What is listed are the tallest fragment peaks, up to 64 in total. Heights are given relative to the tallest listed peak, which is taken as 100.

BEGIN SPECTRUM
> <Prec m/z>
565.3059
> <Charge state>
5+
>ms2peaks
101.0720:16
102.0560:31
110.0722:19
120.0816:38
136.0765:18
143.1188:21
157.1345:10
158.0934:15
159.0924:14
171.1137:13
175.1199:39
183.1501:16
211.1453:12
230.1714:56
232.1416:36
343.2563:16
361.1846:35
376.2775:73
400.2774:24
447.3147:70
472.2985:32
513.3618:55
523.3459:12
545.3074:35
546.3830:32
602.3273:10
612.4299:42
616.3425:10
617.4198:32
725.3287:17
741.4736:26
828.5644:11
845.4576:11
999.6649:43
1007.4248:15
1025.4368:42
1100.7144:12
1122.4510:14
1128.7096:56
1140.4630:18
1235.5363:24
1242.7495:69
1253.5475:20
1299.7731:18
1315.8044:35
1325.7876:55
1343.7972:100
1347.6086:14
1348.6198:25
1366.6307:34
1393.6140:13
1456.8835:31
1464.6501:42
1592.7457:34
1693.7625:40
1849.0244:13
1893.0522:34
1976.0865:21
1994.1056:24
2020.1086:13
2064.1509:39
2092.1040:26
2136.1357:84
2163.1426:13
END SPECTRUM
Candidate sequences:
1. (tmt)-IEIGK(tmt)ENTIIIDGAGDAAAIEGR + a calcium ion in place of two protons (+37.947 Da) (site open) (strong, 90%)
Protein match: Chaperonin GroEL (groEL, Q0KDR7)
Annotation: 175.1199 is y1, 232.1416 is y2, 361.1846 is y3, 545.3074 is y5, 616.3425 is y6, 1140.4630 is y12, 1253.5475 is y13, 1366.6307 is y14, 343.2563 is b1, 472.2985 is b2, 999.6649 is b5, 1128.7096 is b6, 1242.7495 is b7, 1343.7972 is b8, 1456.8835 is b9, 1893.0522 is b13, 2136.1357 is b16, 158.0934 is y1-NH3, 1122.4510 is y12-H2O, 1235.5363 is y13-H2O, 1348.6198 is y14-H2O, 1325.7876 is b8-H2O, 1100.7144 is a6, 1315.8044 is a8, 143.1188 is internal IG-CO, 171.1137 is internal IG, 102.0560 is Imm-E, 230.1714 is intact tag

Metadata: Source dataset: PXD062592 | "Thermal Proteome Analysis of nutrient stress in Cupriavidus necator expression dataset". The sample is from Cupriavidus necator H16. The sample: strain: H16; material: cells. The proteins underwent trypsin digestion. Source instrument: Q Exactive. Fragments with a clear isotope pattern were recalculated as singly charged ions.